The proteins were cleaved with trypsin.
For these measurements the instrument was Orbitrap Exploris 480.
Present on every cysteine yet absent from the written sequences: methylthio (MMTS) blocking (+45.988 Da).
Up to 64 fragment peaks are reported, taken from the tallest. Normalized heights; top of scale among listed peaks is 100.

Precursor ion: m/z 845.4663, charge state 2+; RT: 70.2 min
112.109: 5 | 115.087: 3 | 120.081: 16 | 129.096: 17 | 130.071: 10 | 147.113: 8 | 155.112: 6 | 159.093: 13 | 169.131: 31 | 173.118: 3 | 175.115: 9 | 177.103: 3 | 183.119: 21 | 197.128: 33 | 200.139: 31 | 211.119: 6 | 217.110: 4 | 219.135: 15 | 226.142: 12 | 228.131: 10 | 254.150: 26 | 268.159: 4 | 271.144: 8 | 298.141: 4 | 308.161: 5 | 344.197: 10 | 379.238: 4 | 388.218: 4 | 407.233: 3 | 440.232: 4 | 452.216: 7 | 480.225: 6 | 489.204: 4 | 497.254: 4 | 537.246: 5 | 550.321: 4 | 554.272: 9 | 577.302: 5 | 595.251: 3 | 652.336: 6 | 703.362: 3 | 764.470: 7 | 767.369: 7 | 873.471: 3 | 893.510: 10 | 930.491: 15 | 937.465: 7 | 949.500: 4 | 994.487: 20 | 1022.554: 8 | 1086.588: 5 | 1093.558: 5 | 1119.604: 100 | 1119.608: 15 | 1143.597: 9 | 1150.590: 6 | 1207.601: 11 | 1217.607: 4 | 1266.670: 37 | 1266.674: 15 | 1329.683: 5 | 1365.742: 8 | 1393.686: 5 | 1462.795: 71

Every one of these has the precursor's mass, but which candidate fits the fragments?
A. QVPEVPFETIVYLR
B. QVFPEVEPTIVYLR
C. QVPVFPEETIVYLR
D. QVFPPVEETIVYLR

Answer: C (QVPVFPEETIVYLR).

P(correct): 0.99
Ions assigned: 120.081 = imm. F | 200.139 = a2 | 228.131 = b2 | 308.161 = b3-17 | 344.197 = PVF internal | 407.233 = b4-17 | 764.470 = y6 | 893.510 = y7 | 1022.554 = y8 | 1119.604 = y9 | 1266.674 = y10 | 1365.742 = y11 | 1462.795 = y12